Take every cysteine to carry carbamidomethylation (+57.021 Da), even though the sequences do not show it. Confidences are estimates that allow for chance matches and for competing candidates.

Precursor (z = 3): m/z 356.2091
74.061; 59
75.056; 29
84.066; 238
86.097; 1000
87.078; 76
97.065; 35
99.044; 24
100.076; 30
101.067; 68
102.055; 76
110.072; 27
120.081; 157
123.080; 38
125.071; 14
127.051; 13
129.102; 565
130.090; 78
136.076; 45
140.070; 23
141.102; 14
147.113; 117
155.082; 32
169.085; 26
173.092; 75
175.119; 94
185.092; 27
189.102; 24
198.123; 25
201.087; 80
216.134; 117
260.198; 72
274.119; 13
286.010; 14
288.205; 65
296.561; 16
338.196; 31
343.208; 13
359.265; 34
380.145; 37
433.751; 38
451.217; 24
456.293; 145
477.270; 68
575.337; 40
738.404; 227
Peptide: ISKYTDVLK, almost certain, 99%
Mods: none; Elemental formula: C49H83N11O15; Error: -1.4 ppm; Backbone bonds with an ion: 7 of 8; Neutral mass: 1065.605 Da
Marked peaks:
74.061 y1(2+)
86.097 Imm-L/I
129.102 y1-H2O
136.076 Imm-Y
147.113 y1
198.123 internal SK-H2O
216.134 internal SK
260.198 y2
359.265 y3
380.145 internal YTD
433.751 y7(2+)
477.270 y8(2+)
575.337 y5
738.404 y6

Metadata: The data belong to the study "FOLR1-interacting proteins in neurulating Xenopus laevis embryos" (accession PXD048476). Source species: Xenopus laevis. The study asks how folate receptor 1 (FOLR1) acts during neural tube formation beyond its role in folate transport. FOLR1 was immunoprecipitated from lysates of neurulating Xenopus laevis embryos, and the co-precipitated proteins were identified by LC-MS/MS. Control immunoprecipitations used anti-GFP antibody or normal rabbit IgG. Peptides were produced with trypsin as the protease. The mass spectrometer used for acquisition was Q Exactive.